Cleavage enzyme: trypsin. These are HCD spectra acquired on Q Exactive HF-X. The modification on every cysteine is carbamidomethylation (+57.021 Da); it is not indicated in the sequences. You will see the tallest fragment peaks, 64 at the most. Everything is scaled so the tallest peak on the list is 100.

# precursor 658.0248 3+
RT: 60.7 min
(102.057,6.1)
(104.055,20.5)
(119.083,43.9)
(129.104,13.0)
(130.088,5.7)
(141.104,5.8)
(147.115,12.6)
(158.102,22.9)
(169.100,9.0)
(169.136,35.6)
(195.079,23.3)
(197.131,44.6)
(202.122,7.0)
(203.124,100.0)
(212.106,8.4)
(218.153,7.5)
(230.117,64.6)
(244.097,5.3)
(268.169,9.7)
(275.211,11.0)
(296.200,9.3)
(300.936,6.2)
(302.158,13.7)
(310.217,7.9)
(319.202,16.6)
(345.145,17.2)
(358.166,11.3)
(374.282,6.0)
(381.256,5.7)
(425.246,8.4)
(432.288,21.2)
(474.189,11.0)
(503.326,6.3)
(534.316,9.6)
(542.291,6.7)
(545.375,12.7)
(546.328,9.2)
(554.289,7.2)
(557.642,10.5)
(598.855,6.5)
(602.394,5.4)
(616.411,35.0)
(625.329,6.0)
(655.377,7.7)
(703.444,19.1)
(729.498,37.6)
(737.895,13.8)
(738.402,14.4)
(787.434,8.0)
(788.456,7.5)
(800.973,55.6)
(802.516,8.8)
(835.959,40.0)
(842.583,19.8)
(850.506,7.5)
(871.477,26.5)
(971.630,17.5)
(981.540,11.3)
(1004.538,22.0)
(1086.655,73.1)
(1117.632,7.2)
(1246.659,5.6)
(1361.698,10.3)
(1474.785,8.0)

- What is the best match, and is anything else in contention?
  MVAPVLDEISEELGDKVK, very strong

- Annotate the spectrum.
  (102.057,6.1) [immonium E]
(104.055,20.5) [immonium M]
(119.083,43.9) [unassigned]
(129.104,13.0) [y(1)-H2O]
(130.088,5.7) [y(1)-NH3]
(141.104,5.8) [unassigned]
(147.115,12.6) [y(1)]
(158.102,22.9) [unassigned]
(169.100,9.0) [unassigned]
(169.136,35.6) [unassigned]
(195.079,23.3) [unassigned]
(197.131,44.6) [unassigned]
(202.122,7.0) [unassigned]
(203.124,100.0) [a(2)]
(212.106,8.4) [unassigned]
(218.153,7.5) [unassigned]
(230.117,64.6) [unassigned]
(244.097,5.3) [unassigned]
(268.169,9.7) [internal VAP]
(275.211,11.0) [unassigned]
(296.200,9.3) [unassigned]
(300.936,6.2) [unassigned]
(302.158,13.7) [b(3)]
(310.217,7.9) [internal PVL]
(319.202,16.6) [unassigned]
(345.145,17.2) [unassigned]
(358.166,11.3) [internal LDE]
(374.282,6.0) [y(3)]
(381.256,5.7) [internal APVL]
(425.246,8.4) [internal PVLD]
(432.288,21.2) [unassigned]
(474.189,11.0) [unassigned]
(503.326,6.3) [unassigned]
(534.316,9.6) [unassigned]
(542.291,6.7) [unassigned]
(545.375,12.7) [unassigned]
(546.328,9.2) [y(5)]
(554.289,7.2) [internal PVLDE]
(557.642,10.5) [y(15)+++]
(598.855,6.5) [unassigned]
(602.394,5.4) [unassigned]
(616.411,35.0) [unassigned]
(625.329,6.0) [unassigned]
(655.377,7.7) [unassigned]
(703.444,19.1) [unassigned]
(729.498,37.6) [unassigned]
(737.895,13.8) [y(13)++]
(738.402,14.4) [y(13)++ M+1]
(787.434,8.0) [y(14)++]
(788.456,7.5) [y(7)]
(800.973,55.6) [unassigned]
(802.516,8.8) [unassigned]
(835.959,40.0) [y(15)++]
(842.583,19.8) [unassigned]
(850.506,7.5) [unassigned]
(871.477,26.5) [y(16)++]
(971.630,17.5) [unassigned]
(981.540,11.3) [unassigned]
(1004.538,22.0) [y(9)]
(1086.655,73.1) [unassigned]
(1117.632,7.2) [y(10)]
(1246.659,5.6) [unassigned]
(1361.698,10.3) [y(12)]
(1474.785,8.0) [y(13)]
Looks chimeric with: TQDELLAILTAK [z=2] - 218.153 is y(2), 230.117 is b(2), 319.202 is y(3), 345.145 is b(3), 432.288 is y(4), 474.189 is b(4), 545.375 is y(5), 616.411 is y(6), 729.498 is y(7), 842.583 is y(8), 971.630 is y(9), 1086.655 is y(10)